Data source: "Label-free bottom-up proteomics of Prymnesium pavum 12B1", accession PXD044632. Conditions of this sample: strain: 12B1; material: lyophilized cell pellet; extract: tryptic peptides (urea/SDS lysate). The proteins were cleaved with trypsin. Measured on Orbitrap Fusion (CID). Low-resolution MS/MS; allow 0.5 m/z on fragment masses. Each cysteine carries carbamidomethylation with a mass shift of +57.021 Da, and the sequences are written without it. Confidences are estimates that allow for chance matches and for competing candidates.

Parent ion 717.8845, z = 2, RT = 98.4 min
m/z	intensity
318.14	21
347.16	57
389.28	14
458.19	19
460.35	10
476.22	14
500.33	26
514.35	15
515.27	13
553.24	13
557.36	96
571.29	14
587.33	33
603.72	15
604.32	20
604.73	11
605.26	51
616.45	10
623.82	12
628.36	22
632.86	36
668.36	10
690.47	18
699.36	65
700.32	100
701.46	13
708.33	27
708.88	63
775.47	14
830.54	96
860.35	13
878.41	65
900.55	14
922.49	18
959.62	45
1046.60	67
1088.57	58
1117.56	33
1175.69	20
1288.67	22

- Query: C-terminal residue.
  That is lysine (K).

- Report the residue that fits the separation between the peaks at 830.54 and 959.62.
  Observed 129.08, residue mass 129.04, matched to glutamate (E).

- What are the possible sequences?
  GIFASEICPISLK (confidence 0.99)

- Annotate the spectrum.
  b7-H2O or y6-NH3 = 700.32, y5 = 557.36, y7 = 830.54, y9 = 1046.60, b8 = 878.41, precursor-H2O^2 = 708.88, b10 = 1088.57, y3 = 347.16, b6 = 605.26, y8 = 959.62, y11^2 = 632.86, b6-H2O = 587.33, y10 = 1117.56, b12 = 1288.67, b3 = 318.14, b11 = 1175.69, b5-H2O = 458.19, b4 = 389.28, b5 = 476.22, b8-H2O = 860.35, y11-H2O^2 = 623.82, y4 = 460.35

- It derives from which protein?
  Uncharacterized protein (AB1Y20_002845, A0AB34JAB4), residues 197 to 209.